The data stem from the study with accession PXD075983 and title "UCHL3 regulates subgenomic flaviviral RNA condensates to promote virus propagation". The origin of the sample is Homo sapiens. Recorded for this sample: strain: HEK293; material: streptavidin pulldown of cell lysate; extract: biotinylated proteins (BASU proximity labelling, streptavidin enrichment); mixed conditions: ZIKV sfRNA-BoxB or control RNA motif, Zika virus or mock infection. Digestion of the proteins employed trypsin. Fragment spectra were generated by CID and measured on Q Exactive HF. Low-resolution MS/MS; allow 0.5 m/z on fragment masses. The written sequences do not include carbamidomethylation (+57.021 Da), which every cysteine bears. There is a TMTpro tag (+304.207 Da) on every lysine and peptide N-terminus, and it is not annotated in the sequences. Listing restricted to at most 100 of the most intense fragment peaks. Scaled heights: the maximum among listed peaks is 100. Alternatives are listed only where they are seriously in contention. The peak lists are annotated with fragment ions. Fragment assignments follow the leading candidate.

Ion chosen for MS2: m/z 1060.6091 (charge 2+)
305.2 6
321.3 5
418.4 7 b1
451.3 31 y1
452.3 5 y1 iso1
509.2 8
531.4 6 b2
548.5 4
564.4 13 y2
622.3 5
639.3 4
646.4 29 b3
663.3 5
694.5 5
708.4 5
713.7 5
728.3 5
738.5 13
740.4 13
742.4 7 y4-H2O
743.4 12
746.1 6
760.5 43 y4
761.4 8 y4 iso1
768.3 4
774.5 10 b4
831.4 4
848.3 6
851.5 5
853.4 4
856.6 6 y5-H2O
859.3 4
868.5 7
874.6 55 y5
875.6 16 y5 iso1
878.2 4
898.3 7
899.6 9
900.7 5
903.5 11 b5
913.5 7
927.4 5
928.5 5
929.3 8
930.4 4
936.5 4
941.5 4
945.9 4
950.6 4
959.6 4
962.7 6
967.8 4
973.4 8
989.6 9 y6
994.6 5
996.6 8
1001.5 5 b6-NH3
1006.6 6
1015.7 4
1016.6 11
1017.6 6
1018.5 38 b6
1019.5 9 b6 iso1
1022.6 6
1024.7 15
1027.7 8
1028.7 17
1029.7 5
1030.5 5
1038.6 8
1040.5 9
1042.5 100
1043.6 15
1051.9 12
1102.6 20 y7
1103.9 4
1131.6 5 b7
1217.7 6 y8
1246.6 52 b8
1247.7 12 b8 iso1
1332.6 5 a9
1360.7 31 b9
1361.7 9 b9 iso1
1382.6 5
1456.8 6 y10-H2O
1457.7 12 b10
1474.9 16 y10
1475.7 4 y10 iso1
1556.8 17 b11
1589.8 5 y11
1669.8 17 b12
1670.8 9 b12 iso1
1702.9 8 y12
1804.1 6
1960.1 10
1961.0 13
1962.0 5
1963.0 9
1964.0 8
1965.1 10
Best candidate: ILDQEDLDNPVLK [0.99]
Formula: C82[13C]14H160N18[15N]4O30
Calculated monoisotopic mass: 2119.2022 Da
Matched intensity: 50%
Backbone bonds with an ion: 12 of 12
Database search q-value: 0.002
Source protein: Ankyrin repeat and KH domain-containing protein 1 (ANKHD1, Q8IWZ3)
Position in protein: 107-119
Precursor neutral mass: 2119.204 Da
Cleavage: one end was not made by the enzyme